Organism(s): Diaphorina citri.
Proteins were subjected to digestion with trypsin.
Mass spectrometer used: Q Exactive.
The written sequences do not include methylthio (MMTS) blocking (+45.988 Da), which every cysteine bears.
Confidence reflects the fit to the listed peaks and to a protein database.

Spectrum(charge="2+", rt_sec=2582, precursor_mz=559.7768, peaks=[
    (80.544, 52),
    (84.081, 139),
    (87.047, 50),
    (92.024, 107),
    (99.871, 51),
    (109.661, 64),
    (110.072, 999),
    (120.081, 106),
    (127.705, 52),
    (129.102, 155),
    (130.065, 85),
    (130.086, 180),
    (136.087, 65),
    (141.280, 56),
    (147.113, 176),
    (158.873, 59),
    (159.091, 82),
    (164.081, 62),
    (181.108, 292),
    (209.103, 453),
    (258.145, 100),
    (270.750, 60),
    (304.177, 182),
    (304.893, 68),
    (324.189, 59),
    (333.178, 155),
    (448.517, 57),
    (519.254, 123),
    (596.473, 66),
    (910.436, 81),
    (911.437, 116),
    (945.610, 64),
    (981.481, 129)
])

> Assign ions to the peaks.
147.113: y1 +K; 333.178: y3 +GE; 519.254: y4 +W; 910.436: y7 +LMF; 981.481: y8 +A; 209.103: b2 +HA; 129.102: y1-H2O; 130.086: y1-NH3; 258.145: y2-H2O; 304.177: b3-H2O; 181.108: a2; 84.081: immonium K-NH3; 110.072: immonium H; 120.081: immonium F; 159.091: immonium W

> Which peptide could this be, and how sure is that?
HALMFWGEK
Confidence: high, 99%
Lower-ranked matches: none

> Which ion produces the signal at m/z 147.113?
Ion y1 is the peak at m/z 147.113: the last residue (K), charge 1+.

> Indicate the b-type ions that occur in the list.
b2.

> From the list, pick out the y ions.
y1, y3, y4, y7 and y8.